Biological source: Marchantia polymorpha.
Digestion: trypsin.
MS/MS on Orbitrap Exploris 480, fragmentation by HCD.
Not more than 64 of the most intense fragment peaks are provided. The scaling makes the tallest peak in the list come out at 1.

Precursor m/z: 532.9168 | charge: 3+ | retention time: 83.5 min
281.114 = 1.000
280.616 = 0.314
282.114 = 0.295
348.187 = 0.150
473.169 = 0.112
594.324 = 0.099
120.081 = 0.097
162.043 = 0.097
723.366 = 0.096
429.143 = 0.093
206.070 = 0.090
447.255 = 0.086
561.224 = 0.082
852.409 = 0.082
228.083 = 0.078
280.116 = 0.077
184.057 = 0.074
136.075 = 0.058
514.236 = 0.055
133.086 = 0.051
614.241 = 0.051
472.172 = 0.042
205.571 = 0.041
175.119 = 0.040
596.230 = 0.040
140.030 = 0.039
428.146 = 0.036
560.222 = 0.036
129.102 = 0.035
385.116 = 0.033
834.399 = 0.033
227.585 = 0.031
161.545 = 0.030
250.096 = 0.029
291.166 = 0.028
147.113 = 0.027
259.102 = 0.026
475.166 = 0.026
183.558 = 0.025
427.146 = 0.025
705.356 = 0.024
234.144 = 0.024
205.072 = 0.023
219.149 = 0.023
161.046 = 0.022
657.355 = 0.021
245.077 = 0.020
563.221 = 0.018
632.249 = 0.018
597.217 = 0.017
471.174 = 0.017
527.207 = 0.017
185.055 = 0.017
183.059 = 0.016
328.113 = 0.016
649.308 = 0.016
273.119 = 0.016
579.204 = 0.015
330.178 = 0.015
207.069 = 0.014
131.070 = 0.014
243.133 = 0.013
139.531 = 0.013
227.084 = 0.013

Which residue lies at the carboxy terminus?
Lysine, written K.

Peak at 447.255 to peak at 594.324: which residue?
The gap amounts to 147.069; the matching residue is phenylalanine (F) at residue mass 147.068.

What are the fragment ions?
147.113 = y1; 234.144 = y2; 291.166 = y3; 348.187 = y4; 447.255 = y5; 594.324 = y6; 723.366 = y7; 852.409 = y8; 632.249 = b6; 129.102 = y1-H2O; 330.178 = y4-H2O; 705.356 = y7-H2O; 834.399 = y8-H2O; 427.146 = b4-NH3; 527.207 = b5-H2O; 614.241 = b6-H2O; 120.081 = immonium F

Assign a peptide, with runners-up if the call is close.
QADETSLEEFVGGSK (99%)